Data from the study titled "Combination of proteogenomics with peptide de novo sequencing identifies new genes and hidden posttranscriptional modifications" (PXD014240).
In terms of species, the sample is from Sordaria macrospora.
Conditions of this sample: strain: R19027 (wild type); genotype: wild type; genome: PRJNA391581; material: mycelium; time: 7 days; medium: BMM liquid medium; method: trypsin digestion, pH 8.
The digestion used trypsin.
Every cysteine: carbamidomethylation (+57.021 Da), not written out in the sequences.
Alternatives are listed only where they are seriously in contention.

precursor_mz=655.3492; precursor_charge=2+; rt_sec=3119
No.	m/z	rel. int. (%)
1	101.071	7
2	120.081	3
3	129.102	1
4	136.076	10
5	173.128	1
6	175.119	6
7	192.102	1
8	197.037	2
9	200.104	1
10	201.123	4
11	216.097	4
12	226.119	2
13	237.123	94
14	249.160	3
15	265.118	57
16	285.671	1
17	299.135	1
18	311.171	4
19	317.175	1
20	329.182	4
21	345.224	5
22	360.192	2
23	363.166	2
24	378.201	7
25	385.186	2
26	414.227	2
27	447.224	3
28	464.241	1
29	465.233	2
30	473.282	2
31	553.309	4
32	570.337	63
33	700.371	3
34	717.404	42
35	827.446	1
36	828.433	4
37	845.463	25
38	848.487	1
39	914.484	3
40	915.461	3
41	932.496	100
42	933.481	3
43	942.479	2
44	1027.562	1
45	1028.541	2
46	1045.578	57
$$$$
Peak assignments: 175.119 y1+; 345.224 y3+; 473.282 y4+; 570.337 y5+; 285.671 y5++; 717.404 y6+; 845.463 y7+; 932.496 y8+; 1045.578 y9+; 265.118 b2+; 378.201 b3+; 465.233 b4+; 553.309 y5-NH3+; 700.371 y6-NH3+; 828.433 y7-NH3+; 914.484 y8-H2O+; 915.461 y8-NH3+; 1027.562 y9-H2O+; 360.192 b3-H2O+; 447.224 b4-H2O+; 237.123 a2+; 173.128 internal-LS-CO; 201.123 internal-LS; 216.097 internal-SQ; 226.119 internal-PQ; 311.171 internal-LSQ-H2O; 329.182 internal-LSQ; 363.166 internal-SQF; 101.071 imm. Q; 120.081 imm. F; 136.076 imm. Y
Likeliest peptide: TYLSQFPQGLR
Confidence in the match: confident, 99%
PTMs: none
Formula: C60H92N16O17
Monoisotopic mass: 1308.6826 Da
Intensity explained: 95%
Cleavages seen: 8 of 10
From protein: AB hydrolase-1 domain-containing protein (SMACR_00373, A0A8S8ZJ94)
Precursor neutral mass: 1308.684 Da
Stretches of unproven order: T1-Y2, G9-L10